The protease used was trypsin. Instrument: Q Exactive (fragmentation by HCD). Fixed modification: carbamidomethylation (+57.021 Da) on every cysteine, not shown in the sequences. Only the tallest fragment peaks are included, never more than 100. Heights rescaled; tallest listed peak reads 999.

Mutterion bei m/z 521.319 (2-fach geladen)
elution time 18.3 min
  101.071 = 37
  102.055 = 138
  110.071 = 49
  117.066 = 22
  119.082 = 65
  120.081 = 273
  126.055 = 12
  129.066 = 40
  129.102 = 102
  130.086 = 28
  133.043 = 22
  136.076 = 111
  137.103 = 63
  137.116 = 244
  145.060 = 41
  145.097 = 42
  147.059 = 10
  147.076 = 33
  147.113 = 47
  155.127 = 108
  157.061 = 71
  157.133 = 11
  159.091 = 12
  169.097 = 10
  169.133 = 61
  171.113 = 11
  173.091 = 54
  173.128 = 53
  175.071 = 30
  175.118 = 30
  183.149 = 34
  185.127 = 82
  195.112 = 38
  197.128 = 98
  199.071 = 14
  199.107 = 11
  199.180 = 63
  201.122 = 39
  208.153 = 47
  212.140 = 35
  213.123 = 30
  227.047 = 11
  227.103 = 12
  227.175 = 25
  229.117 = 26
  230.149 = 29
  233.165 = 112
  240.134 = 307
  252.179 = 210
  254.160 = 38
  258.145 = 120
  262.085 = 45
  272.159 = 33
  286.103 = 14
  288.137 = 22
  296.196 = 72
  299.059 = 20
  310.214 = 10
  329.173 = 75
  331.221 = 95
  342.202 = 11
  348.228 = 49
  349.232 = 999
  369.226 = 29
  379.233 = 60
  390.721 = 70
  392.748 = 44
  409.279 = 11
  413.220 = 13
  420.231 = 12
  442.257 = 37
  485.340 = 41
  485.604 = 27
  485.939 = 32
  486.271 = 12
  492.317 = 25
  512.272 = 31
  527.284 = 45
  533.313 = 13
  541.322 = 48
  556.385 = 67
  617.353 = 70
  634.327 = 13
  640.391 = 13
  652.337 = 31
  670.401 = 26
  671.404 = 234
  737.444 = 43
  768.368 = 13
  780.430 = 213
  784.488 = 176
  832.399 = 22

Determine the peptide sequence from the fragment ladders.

The precursor m/z of 521.319 at charge 2+ translates to a neutral mass of 1040.623 Da.

y series, C-terminal end first, starting from the mass of water plus a proton (19.018):
y1 155.127: +136.109 = K(+8.01)
y2 252.179: +97.052 = P
y3 349.232: +97.053 = P
y4 485.340: +136.108 = K(+8.01)
y? 671.404: +186.064 = tentatively W, or A + D, or E + G, order unknown
y? 784.488: +113.084 = L/I
From the end of the y ladder to the whole peptide (MH+): 257.14 = tentatively E + K, or R + T, order unknown

For the b series, read from the N-terminus and start from a proton (1.007):
b2 145.060: +144.053 = tentatively G + S, order unknown
b3 258.145: +113.085 = L/I

That gives <144.053>LL<186.064>K(+8.01)PPK(+8.01); these steps do not settle the rest. Mass does not tell L from I, so L stands for either.

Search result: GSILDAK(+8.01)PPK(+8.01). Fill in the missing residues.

144.053 Da is GS, whose residues add up to 144.053.
186.064 Da is DA, whose residues add up to 186.064.
The peptide's calculated mass is 1040.620 Da.

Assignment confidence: very high
Peak labels:
* 117.07 = a2
* 137.12 = y1-H2O
* 145.06 = b2
* 155.13 = y1
* 230.15 = a3
* 240.13 = b3-H2O
* 252.18 = y2
* 258.15 = b3
* 331.22 = y3-H2O
* 342.20 = int ILD
* 349.23 = y3
* 392.75 = y7^2+
* 420.23 = int DAK(+8.01)P
* 485.34 = y4
* 671.40 = y6
* 784.49 = y7